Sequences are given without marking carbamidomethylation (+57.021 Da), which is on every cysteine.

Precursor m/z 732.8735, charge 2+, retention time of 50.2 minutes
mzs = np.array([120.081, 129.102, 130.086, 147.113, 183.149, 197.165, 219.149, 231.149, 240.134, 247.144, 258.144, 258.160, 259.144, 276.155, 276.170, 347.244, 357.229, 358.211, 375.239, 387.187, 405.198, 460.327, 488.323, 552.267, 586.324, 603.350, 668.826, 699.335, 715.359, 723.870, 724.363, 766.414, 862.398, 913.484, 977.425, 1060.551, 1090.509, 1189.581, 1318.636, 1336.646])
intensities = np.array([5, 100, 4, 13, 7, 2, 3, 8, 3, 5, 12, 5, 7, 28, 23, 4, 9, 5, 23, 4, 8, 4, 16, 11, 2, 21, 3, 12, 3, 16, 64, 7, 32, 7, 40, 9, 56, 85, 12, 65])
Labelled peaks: 147.113 is y1; 276.155 is y2; 405.198 is y3; 552.267 is y4; 699.335 is y5; 862.398 is y6; 977.425 is y7; 1090.509 is y8; 1336.646 is y10; 668.826 is y10++; 276.170 is b2; 375.239 is b3; 488.323 is b4; 603.350 is b5; 766.414 is b6; 913.484 is b7; 1060.551 is b8; 1318.636 is b10; 129.102 is y1-H2O; 130.086 is y1-NH3; 258.144 is y2-H2O; 387.187 is y3-H2O; 258.160 is b2-H2O; 259.144 is b2-NH3; 357.229 is b3-H2O; 358.211 is b3-NH3; 586.324 is b5-NH3; 347.244 is a3; 460.327 is a4; 723.870 is p-H2O++; 724.363 is p-NH3++; 219.149 is internal FV-CO; 247.144 is internal FV; 120.081 is F immonium
Top hit: KFVLDYFFEEK
Assignment confidence: 99%
Formula: C73H101N13O19
Theoretical neutral mass: 1463.7337 Da
Mass error: -0.8 ppm
Matched intensity: 85%
Bond coverage: 10 of 10
Stretches of unproven order: none

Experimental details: Sample details: run type: standard. The technique used to fragment the peptides was HCD. The sample consists of synthetic peptides.